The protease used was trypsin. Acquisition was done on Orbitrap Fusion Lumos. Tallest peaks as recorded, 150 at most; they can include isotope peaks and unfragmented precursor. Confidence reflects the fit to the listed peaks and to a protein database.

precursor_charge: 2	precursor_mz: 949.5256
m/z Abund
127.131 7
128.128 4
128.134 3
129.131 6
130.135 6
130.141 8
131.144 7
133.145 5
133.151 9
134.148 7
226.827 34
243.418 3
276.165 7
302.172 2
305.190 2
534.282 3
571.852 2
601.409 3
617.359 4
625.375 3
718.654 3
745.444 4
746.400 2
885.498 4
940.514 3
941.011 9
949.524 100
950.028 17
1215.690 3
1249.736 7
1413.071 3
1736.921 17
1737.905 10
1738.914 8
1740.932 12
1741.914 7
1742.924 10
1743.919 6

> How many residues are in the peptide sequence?
It has 11 residues.

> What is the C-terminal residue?
It is arginine (R).

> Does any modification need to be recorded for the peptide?
Yes, the peptide bears a TMTpro tag on the N-terminus and a TMTpro tag on K4.

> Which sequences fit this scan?
(tmtpro)-NDDK(tmtpro)AEVIETR
Confidence in the match: 0.99

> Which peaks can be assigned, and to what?
y2 (276.165) | y5 (617.359) | y6 (746.400) | y8 (1249.736) | y8^2+ (625.375) | b2 (534.282) | prec-H2O^2+ (940.514) | prec-NH3^2+ (941.011) | prec^2+ (949.524) | reporter (127.131) | reporter (128.128) | reporter (128.134) | reporter (129.131) | reporter (130.135) | reporter (130.141) | reporter (131.144) | reporter (133.145) | reporter (133.151) | reporter (134.148) | prec^2+ iso1 (950.028)

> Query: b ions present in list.
b2.

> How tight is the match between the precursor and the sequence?
Since the calculated m/z is 949.5274, the error works out to -1.9 ppm.

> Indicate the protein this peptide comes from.
Adenylate kinase (adk, P61115), residues 159 to 169.

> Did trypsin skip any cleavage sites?
Missed after K4; count 1.